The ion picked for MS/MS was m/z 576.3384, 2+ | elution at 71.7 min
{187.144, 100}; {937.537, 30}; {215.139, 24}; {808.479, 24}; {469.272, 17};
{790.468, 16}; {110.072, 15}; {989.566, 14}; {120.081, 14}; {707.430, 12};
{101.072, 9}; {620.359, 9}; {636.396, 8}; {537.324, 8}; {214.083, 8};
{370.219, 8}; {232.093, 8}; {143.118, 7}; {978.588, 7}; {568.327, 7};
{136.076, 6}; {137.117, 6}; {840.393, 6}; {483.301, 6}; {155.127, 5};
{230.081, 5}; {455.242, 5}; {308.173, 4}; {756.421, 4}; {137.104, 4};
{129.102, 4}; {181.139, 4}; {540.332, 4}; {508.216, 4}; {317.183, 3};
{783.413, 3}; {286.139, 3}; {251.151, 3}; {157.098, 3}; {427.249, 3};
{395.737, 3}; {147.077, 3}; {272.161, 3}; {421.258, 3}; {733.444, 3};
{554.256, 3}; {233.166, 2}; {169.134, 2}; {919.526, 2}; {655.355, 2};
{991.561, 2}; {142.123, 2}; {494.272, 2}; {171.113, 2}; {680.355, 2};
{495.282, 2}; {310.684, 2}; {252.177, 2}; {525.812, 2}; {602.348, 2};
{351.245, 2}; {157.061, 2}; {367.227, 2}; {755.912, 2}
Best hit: TLFGLHLSQK(+8.01)
Estimated confidence: very high
Also possible: none found
PTMs: a heavy SILAC label on K10
Calculated mass: 1150.6590 Da
Explained intensity: 62%
Bonds covered: 8 of 9
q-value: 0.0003
Source protein: Bifunctional purine biosynthesis protein ATIC (ATIC, P31939)
Protein positions: 380-389
Organism: Homo sapiens
Matched peaks: immonium Q at 101.072; immonium H at 110.072; immonium F at 120.081; y1-H2O at 137.117; GL-CO internal at 143.118; y1 at 155.127; GL internal at 171.113; a2 at 187.144; b2 at 215.139; LH internal at 251.151; GLH internal at 308.173; y5++ at 310.684; y6++ at 367.227; y3 at 370.219; y7++ at 395.737; GLHL internal at 421.258; FGLH internal at 455.242; y8++ at 469.272; y4 at 483.301; y9++ at 525.812; y5-H2O at 602.348; y5 at 620.359; y6 at 733.444; y7 at 790.468; y8-H2O at 919.526; y8 at 937.537

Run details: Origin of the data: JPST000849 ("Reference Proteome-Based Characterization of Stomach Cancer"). The sample was taken from Homo sapiens. Experimental condition: strain: SNU-1; material: cells; health: stomach cancer; fraction: fraction 7. The peptides result from digestion with trypsin. The fragmentation method was HCD, and the measurements were made on Q Exactive.